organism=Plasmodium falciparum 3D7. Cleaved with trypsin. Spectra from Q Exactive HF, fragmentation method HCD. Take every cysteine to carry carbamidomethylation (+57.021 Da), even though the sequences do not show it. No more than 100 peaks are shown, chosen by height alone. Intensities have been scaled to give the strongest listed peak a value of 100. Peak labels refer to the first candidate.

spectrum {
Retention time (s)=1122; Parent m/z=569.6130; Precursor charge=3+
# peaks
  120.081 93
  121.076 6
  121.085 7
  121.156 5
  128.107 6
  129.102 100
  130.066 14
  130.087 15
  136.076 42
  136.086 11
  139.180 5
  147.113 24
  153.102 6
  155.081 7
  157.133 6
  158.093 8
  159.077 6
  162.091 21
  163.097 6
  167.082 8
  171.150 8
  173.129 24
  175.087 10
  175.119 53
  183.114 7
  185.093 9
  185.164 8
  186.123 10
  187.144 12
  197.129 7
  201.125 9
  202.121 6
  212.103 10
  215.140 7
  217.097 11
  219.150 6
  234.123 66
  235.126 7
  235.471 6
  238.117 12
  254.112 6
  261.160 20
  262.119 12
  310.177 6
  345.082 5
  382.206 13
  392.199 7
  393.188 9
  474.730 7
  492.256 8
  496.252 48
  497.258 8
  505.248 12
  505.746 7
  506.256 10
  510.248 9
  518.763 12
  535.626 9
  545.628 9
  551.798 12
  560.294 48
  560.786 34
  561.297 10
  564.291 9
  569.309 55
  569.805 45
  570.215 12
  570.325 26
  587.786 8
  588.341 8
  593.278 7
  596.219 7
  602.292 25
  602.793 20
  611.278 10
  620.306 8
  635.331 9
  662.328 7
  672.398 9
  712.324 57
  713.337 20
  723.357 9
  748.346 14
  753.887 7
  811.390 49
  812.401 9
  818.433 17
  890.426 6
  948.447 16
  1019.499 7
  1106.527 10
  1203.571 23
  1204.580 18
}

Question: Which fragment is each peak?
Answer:
- F immonium, 120.08
- F immonium M+1, 121.09
- y1-NH3+, 158.09
- y1+, 175.12
- a2+, 234.12
- a2+ M+1, 235.13
- b2+, 262.12
- y3-NH3+, 392.20
- int(PSAH), 393.19
- y8++, 474.73
- int(PSAHV), 492.26
- y4+, 496.25
- y4+ M+1, 497.26
- y9++, 510.25
- y11++, 602.29
- y11++ M+1, 602.79
- y5+, 611.28
- y6+, 712.32
- y7+, 811.39
- y7+ M+1, 812.40
- y8+, 948.45
- y9+, 1019.50
- y10+, 1106.53
- y11+, 1203.57
- y11+ M+1, 1204.58

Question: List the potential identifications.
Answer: NFGGKPSAHVTDSFSR
Confidence: very strong

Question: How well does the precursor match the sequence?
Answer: Theory gives m/z 569.6130; the error is then 0.0 ppm.

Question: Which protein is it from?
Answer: Translocon component PTEX150 (PF3D7_1436300, Q8ILA1), residues 911 to 926.

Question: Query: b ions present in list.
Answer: b2.

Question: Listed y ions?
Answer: y1, y4, y5, y6, y7, y8, y9, y10 and y11.